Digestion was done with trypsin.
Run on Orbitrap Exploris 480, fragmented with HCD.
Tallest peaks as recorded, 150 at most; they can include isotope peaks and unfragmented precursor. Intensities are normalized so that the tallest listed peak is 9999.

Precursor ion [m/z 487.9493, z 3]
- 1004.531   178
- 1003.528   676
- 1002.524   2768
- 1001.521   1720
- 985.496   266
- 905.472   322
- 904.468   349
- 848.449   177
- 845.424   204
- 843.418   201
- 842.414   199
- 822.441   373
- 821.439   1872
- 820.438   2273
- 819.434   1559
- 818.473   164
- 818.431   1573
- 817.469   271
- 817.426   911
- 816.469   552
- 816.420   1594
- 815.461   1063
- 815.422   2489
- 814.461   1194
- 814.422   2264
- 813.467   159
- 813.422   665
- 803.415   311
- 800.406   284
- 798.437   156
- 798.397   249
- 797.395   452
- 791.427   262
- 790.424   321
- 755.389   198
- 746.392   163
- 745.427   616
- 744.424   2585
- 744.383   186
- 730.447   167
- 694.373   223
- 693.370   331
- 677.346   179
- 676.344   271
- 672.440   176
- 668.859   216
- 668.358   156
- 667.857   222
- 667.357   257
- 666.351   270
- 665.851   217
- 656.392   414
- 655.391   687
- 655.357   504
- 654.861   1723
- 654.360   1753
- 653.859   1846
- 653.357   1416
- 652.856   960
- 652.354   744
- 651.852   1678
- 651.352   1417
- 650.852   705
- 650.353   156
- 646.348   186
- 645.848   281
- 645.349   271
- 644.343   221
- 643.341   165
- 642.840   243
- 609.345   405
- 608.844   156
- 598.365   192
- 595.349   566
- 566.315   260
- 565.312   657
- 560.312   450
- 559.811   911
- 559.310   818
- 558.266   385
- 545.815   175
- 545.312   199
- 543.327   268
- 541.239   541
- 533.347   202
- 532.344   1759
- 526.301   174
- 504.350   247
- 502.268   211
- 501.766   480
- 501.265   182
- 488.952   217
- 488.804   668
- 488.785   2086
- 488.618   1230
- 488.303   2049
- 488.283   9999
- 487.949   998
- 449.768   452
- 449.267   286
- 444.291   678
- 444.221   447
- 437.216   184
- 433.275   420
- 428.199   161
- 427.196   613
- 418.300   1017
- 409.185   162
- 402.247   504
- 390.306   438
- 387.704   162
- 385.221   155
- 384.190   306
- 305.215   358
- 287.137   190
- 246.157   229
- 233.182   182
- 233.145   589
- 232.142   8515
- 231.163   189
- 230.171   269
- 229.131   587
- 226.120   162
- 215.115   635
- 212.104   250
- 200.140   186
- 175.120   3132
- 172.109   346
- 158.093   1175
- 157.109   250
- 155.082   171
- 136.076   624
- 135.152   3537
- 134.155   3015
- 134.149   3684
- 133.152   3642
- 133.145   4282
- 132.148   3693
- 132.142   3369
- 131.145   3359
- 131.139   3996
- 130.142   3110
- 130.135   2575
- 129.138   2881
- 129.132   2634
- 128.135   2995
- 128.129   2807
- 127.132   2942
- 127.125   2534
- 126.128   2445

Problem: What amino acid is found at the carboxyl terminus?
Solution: R, that is, arginine.

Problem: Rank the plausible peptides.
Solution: (tmtpro)-RPGGPQYGVAR - 99%

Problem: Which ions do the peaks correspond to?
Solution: 126.128 -> reporter ion; 127.125 -> reporter ion; 127.132 -> reporter ion; 128.129 -> reporter ion; 128.135 -> reporter ion; 129.132 -> reporter ion; 129.138 -> reporter ion; 130.135 -> reporter ion; 130.142 -> reporter ion; 131.139 -> reporter ion; 131.145 -> reporter ion; 132.142 -> reporter ion; 132.148 -> reporter ion; 133.145 -> reporter ion; 133.152 -> reporter ion; 134.149 -> reporter ion; 134.155 -> reporter ion; 135.152 -> reporter ion; 136.076 -> imm. Y; 157.109 -> y1-H2O; 158.093 -> y1-NH3; 175.120 -> y1; 212.104 -> internal-PGG; 229.131 -> y2-NH3; 231.163 -> b1^2; 246.157 -> y2; 305.215 -> whole tag; 385.221 -> y4-NH3; 402.247 -> y4; 437.216 -> internal-PGGPQ; 444.221 -> y9-NH3^2; 449.267 -> b6^2; 487.949 -> p^3; 501.265 -> y10^2; 559.310 -> b8^2; 559.811 -> b8^2 M+1; 560.312 -> b8^2 M+2; 565.312 -> y5; 566.315 -> y5 M+1; 598.365 -> b3-NH3; 608.844 -> b9^2; 655.391 -> b4-NH3; 656.392 -> b4-NH3 M+1; 676.344 -> y6-NH3; 677.346 -> y6-NH3 M+1; 693.370 -> y6; 694.373 -> y6 M+1; 790.424 -> y7; 791.427 -> y7 M+1; 904.468 -> y9; 905.472 -> y9 M+1; 1001.521 -> y10

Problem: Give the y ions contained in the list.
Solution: y1, y2, y4, y5, y6, y7, y9 and y10.

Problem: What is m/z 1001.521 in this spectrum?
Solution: The signal at m/z 1001.521 corresponds to y10, namely the last 10 residues (PGGPQYGVAR), charge 1+.

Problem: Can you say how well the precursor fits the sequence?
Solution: A theoretical m/z of 487.9464 puts the error at +6.0 ppm.